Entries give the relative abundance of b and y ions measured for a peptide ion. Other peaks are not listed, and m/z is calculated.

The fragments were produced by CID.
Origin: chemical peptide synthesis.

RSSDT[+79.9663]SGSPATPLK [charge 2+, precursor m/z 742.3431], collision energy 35
244.140 9 b(2)
260.197 2 y(2)
331.172 3 b(3)
357.250 87 y(3)
385.724 1 y(8)++
429.240 5 y(9)++
446.199 66 b(4)
458.297 22 y(4)
478.179 4 b(9)++
513.698 4 b(10)++
519.747 9 y(10)++
529.334 100 y(5)
564.222 12 b(11)++
577.260 28 y(11)++
612.748 7 b(12)++
620.776 16 y(12)++
626.387 73 y(6)
627.213 25 b(5)
664.292 3 y(13)++
669.290 9 b(13)++
713.419 12 y(7)
714.245 18 b(6)
770.441 12 y(8)
771.267 11 b(7)
857.473 94 y(9)
858.299 45 b(8)
955.352 4 b(9)
1026.389 18 b(10)
1038.487 17 y(10)
1127.437 12 b(11)
1153.514 3 y(11)
1224.489 1 b(12)
1240.546 15 y(12)
1327.578 3 y(13)
1337.573 12 b(13)

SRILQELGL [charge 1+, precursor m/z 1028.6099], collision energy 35
357.224 2 b(3)
470.309 12 b(4)
559.309 3 y(5)
598.367 28 b(5)
672.393 3 y(6)
727.410 100 b(6)
840.494 29 b(7)
897.515 62 b(8)
941.578 13 y(8)

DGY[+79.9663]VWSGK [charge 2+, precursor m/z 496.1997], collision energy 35
147.113 3 y(1)
173.056 18 b(2)
204.134 24 y(2)
288.661 3 y(5)++
291.166 78 y(3)
410.175 3 y(6)++
416.085 65 b(3)
438.686 25 y(7)++
477.246 95 y(4)
515.154 26 b(4)
576.314 100 y(5)
701.233 22 b(5)
788.265 6 b(6)
819.344 35 y(6)
845.287 4 b(7)
876.365 2 y(7)

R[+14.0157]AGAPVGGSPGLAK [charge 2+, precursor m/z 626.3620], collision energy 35
218.150 14 y(2)
242.161 2 b(2)
299.183 1 b(3)
312.185 2 b(7)++
331.234 4 y(3)
340.696 3 b(8)++
370.220 9 b(4)
384.212 6 b(9)++
388.255 4 y(4)
432.738 2 b(10)++
441.756 2 y(10)++
461.249 22 b(11)++
467.272 10 b(5)
485.308 65 y(5)
517.791 9 b(12)++
541.304 3 y(13)++
553.309 7 b(13)++
566.341 21 b(6)
572.340 7 y(6)
680.384 16 b(8)
686.383 11 y(8)
767.416 100 b(9)
785.452 2 y(9)
864.469 2 b(10)
882.504 9 y(10)
921.490 29 b(11)
1010.563 3 y(12)
1034.574 50 b(12)
1081.600 4 y(13)
1105.611 46 b(13)

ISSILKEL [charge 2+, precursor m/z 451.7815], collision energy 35
132.102 7 y(1)
201.123 44 b(2)
261.145 11 y(2)
288.155 9 b(3)
321.713 6 b(6)++
386.234 61 b(7)++
389.239 26 y(3)
395.239 13 y(7)++
401.239 15 b(4)
502.324 37 y(4)
514.324 11 b(5)
615.408 13 y(5)
642.419 11 b(6)
702.440 100 y(6)
771.461 61 b(7)
789.472 26 y(7)

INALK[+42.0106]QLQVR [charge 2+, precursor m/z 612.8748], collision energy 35
175.119 2 y(1)
228.134 19 b(2)
274.187 21 y(2)
299.171 34 b(3)
322.198 2 y(5)++
355.713 9 b(6)++
402.246 40 y(3)
407.251 10 y(6)++
412.255 9 b(4)
463.793 17 y(7)++
499.311 39 y(8)++
515.330 34 y(4)
556.333 32 y(9)++
582.361 16 b(5)
643.389 78 y(5)
710.420 12 b(6)
813.494 100 y(6)
823.504 16 b(7)
926.578 47 y(7)
951.562 13 b(8)
997.615 47 y(8)
1050.631 18 b(9)
1111.658 4 y(9)

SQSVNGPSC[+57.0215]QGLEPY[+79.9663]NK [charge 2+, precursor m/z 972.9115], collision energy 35
504.185 2 y(3)
516.241 1 b(5)
601.238 100 y(4)
730.281 5 y(5)
757.348 1 b(8)
772.316 7 y(13)++
821.850 7 y(14)++
843.365 3 y(6)
865.366 15 y(15)++
900.386 12 y(7)
917.378 1 b(9)
929.396 11 y(16)++
1028.445 3 y(8)
1045.437 4 b(10)
1188.475 2 y(9)
1215.542 10 b(12)
1275.508 2 y(10)
1344.585 52 b(13)
1372.560 12 y(11)
1429.582 20 y(12)
1543.625 11 y(13)
1684.667 2 b(15)
1729.725 1 y(15)
1798.710 2 b(16)

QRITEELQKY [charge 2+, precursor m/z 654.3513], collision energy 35
285.167 3 b(2)
310.176 26 y(2)
379.196 2 b(6)++
398.251 1 b(3)
435.738 5 b(7)++
438.235 3 y(3)
455.729 4 y(7)++
499.299 9 b(4)
499.767 5 b(8)++
551.319 10 y(4)
563.814 19 b(9)++
590.322 1 y(9)++
628.341 18 b(5)
680.361 11 y(5)
757.384 34 b(6)
809.404 2 y(6)
870.468 40 b(7)
910.452 2 y(7)
998.527 100 b(8)
1023.536 4 y(8)
1126.621 5 b(9)